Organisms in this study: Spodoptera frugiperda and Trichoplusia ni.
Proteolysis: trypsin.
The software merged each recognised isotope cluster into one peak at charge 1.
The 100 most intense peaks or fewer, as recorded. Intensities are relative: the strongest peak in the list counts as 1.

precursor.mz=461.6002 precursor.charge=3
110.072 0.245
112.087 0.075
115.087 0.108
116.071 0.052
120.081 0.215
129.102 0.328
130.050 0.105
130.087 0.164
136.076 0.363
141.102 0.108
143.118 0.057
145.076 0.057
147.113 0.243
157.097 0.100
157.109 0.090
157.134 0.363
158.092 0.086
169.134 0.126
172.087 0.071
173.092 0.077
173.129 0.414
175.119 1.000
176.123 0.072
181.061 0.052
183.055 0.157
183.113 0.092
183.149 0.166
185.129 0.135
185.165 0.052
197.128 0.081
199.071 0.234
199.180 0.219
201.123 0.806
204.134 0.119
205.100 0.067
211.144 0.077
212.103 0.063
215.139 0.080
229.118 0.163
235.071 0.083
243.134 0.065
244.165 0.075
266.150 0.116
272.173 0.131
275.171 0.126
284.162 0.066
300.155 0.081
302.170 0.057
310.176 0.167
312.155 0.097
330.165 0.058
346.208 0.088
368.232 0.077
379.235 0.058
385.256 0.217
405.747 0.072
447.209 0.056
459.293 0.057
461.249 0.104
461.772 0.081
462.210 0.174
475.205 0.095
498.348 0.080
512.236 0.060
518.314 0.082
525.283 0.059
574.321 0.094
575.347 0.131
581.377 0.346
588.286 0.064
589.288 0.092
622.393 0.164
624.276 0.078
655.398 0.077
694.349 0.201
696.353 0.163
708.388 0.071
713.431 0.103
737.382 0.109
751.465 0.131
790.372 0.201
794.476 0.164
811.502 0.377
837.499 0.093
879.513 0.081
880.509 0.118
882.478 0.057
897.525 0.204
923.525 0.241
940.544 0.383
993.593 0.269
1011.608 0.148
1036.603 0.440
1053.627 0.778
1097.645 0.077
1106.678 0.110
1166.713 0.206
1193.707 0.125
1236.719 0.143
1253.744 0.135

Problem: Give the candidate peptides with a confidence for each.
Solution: (+42.01)-SSLIELRPNRR
Estimated probability: 0.99
Lower-ranked matches: none

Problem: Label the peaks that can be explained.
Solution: 175.12 y1, 811.50 y6, 940.54 y7, 1053.63 y8, 1166.71 y9, 1253.74 y10, 130.05 b1, 330.17 b3, 157.11 y1-H2O, 158.09 y1-NH3, 794.48 y6-NH3, 923.53 y7-NH3, 1036.60 y8-NH3, 518.31 y8-H2O++, 575.35 y9-NH3++, 1236.72 y10-NH3, 199.07 b2-H2O, 312.16 b3-H2O, 302.17 a3, 112.09 R-NH3 immonium, 176.12 y1 isotope

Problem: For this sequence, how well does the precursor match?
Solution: Compared with the calculated m/z (461.6003), the error amounts to -0.2 ppm.

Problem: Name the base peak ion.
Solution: The peak at m/z 175.119 comes from y1, that is, the last residue (R), charge 1+.

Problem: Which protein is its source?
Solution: NudC domain-containing protein 1 (SFRICE_008324, A0A2H1V1D2, Spodoptera frugiperda), residues 2 to 12 (not unique: other genes encoding it, 1).

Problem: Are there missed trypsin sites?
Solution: The sequence shows 1: after R10.